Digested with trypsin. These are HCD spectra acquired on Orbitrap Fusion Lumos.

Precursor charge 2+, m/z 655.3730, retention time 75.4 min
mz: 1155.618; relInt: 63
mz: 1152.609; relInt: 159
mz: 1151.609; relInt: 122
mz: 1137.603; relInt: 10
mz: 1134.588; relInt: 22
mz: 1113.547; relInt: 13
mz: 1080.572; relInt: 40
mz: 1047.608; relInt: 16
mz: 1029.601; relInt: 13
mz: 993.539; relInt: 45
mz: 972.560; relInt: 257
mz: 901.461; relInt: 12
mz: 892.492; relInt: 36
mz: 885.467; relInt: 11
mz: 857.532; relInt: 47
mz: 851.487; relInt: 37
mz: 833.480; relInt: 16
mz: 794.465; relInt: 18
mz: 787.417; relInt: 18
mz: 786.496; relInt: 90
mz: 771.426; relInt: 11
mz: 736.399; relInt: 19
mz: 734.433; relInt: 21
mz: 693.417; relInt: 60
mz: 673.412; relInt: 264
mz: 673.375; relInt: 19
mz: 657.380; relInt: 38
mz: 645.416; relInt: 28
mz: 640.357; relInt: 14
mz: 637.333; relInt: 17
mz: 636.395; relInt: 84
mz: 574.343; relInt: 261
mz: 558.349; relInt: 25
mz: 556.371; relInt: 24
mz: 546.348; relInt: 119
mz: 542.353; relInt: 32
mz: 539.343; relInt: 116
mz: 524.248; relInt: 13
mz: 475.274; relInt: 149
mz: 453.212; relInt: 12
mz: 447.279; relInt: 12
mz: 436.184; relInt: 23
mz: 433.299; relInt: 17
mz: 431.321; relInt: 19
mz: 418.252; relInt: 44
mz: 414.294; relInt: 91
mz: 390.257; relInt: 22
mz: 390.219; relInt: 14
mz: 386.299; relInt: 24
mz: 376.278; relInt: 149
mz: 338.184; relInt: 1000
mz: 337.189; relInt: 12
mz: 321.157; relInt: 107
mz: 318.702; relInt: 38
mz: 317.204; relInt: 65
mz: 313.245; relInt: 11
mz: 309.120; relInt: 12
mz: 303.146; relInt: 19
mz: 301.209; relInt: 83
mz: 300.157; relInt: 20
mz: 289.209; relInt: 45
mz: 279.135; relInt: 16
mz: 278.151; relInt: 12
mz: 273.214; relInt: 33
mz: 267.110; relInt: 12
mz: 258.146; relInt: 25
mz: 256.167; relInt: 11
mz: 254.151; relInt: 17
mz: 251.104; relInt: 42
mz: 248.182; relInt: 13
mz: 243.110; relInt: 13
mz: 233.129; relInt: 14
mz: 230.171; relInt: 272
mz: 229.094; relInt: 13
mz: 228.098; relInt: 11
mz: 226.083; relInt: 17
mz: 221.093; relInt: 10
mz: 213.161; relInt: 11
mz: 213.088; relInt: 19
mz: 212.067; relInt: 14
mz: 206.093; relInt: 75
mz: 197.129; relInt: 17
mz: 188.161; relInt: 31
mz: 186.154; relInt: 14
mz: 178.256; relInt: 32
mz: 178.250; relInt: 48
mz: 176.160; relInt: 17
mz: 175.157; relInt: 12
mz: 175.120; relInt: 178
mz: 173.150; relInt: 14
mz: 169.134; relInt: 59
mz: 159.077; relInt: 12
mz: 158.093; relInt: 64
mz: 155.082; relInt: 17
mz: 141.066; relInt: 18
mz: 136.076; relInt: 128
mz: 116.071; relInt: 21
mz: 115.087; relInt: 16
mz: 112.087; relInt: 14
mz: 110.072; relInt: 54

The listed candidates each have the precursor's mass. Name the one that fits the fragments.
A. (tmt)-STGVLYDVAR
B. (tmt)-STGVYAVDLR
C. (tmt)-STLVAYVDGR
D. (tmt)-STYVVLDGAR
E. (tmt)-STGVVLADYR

Option E. Matching the b and y ions to the spectrum gives 8 for A, 8 for B, 5 for C, 5 for D and 16 for E.

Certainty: secure
Peaks accounted for: 112.087 = immonium R-NH3 | 136.076 = immonium Y | 141.066 = int TG-H2O | 158.093 = y1-NH3 | 159.077 = int TG | 175.120 = y1 | 213.161 = int VL | 230.171 = tag ion | 256.167 = int GVV | 258.146 = int TGV | 289.209 = a1 | 300.157 = int LAD | 317.204 = b1 | 321.157 = y2-NH3 | 338.184 = y2 | 390.257 = a2 | 418.252 = b2 | 436.184 = y3-NH3 | 447.279 = a3 | 453.212 = y3 | 475.274 = b3 | 524.248 = y4 | 546.348 = a4 | 574.343 = b4 | 637.333 = y5 | 645.416 = a5 | 673.412 = b5 | 736.399 = y6 | 786.496 = b6 | 857.532 = b7 | 892.492 = y8 | 972.560 = b8 | 993.539 = y9